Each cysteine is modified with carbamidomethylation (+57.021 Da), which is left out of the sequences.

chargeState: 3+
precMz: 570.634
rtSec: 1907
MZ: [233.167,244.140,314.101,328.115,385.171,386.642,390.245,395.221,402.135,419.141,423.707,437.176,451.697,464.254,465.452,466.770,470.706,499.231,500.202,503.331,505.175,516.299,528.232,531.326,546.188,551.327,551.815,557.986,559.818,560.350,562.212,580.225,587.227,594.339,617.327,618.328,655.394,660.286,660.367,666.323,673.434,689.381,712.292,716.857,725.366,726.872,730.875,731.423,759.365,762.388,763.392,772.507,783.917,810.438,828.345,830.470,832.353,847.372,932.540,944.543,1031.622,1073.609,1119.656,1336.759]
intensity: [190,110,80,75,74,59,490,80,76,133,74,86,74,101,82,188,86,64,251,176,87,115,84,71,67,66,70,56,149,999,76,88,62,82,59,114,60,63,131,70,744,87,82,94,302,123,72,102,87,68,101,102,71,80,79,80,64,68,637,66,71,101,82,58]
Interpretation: FLSEDSVCVLGISKR [99%]
Chemical formula: C74H124N20O24S | Theoretical neutral mass: 1708.8818 Da | Bonds covered: 10 of 14
Fragment ions:
| m/z | ion |
|---|---|
| 390.245 | y_3 |
| 503.331 | y_4 |
| 560.350 | y_5 |
| 673.434 | y_6 |
| 772.507 | y_7 |
| 932.540 | y_8 |
| 466.770 | y_8^2 |
| 1031.622 | y_9 |
| 516.299 | y_9^2 |
| 559.818 | y_10^2 |
| 617.327 | y_11^2 |
| 725.366 | y_13^2 |
| 716.857 | y_13-NH3^2 |
| 233.167 | a_2 |
| 419.141 | internal SEDS |

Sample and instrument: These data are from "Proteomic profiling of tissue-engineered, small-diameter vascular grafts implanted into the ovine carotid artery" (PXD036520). The sample comes from Ovis aries. Enzyme: trypsin. Analysis was carried out on timsTOF Pro.